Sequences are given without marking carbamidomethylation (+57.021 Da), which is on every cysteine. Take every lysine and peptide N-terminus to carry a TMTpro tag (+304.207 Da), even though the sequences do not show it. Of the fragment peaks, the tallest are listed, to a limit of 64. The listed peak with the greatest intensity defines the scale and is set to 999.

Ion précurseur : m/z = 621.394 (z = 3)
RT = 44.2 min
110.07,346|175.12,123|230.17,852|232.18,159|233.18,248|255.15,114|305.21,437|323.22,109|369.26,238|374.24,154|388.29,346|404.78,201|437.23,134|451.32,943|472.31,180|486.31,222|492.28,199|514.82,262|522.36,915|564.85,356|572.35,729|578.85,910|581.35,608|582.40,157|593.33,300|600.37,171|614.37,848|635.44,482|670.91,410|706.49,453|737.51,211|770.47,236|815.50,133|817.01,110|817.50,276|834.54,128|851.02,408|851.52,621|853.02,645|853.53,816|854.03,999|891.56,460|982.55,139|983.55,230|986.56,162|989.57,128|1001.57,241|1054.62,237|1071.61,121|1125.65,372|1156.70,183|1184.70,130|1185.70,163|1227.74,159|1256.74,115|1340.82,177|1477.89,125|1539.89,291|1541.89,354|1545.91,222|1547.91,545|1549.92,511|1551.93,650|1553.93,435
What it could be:
#1 KAYGQALAK [0.99]
PTMs: only the fixed ones
Formula: C67[13C]21H147N15[15N]6O21
Intensity explained: 38%
Cleavages seen: 8 of 8
Source protein: Transketolase (TKT, P29401)
Position in protein: 319-327
Taxon: Homo sapiens
Neutral mass: 1861.160 Da
Order not fixed by the main ion series: none
Labelled peaks:
110.07,346 ?|175.12,123 ?|230.17,852 ?|232.18,159 ?|233.18,248 ?|255.15,114 ?|305.21,437 intact tag|323.22,109 ?|369.26,238 b(1)++|374.24,154 ?|388.29,346 ?|404.78,201 b(2)++|437.23,134 ?|451.32,943 y(1)|472.31,180 ?|486.31,222 b(3)++|492.28,199 ?|514.82,262 b(4)++|522.36,915 y(2)|564.85,356 ?|572.35,729 ?|578.85,910 b(5)++|581.35,608 ?|582.40,157 ?|593.33,300 ?|600.37,171 ?|614.37,848 b(6)++|635.44,482 y(3)|670.91,410 b(7)++|706.49,453 y(4)|737.51,211 b(1)|770.47,236 ?|815.50,133 ?|817.01,110 ?|817.50,276 y(5)-NH3|834.54,128 y(5)|851.02,408 ?|851.52,621 ?|853.02,645 ?|853.53,816 ?|854.03,999 ?|891.56,460 y(6)|982.55,139 ?|983.55,230 ?|986.56,162 ?|989.57,128 ?|1001.57,241 ?|1054.62,237 y(7)|1071.61,121 ?|1125.65,372 y(8)|1156.70,183 b(5)|1184.70,130 ?|1185.70,163 ?|1227.74,159 b(6)|1256.74,115 ?|1340.82,177 b(7)|1477.89,125 ?|1539.89,291 ?|1541.89,354 ?|1545.91,222 ?|1547.91,545 ?|1549.92,511 ?|1551.93,650 ?|1553.93,435 ?

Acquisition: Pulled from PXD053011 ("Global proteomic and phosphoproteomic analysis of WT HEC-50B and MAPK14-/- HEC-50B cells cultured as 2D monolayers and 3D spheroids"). The sample was taken from Homo sapiens. The study asks how 3D spheroid culture, which mimics malignant peritoneal effusion, changes the proteome and phosphoproteome of high grade endometrial carcinoma cells, and whether the kinase MAPK14 (p38a) is needed for these changes. Wild type and MAPK14 knockout HEC-50B cells were grown as 2D monolayers or 3D spheroids for 12 days in biological triplicate, then TMTpro 16plex labelled and pooled. These runs are the phosphopeptide-enriched fractions of the pooled plex. Recorded for this sample: strain: HEC-50B; material: cells; time: 12 days culture; extract: phosphopeptides (Fe-NTA enrichment); mixed conditions: wild type and MAPK14 knockout, 2D monolayer and 3D spheroid; fraction: 2. Protein cleavage by trypsin. Spectra were recorded on Orbitrap Exploris 480 using HCD fragmentation.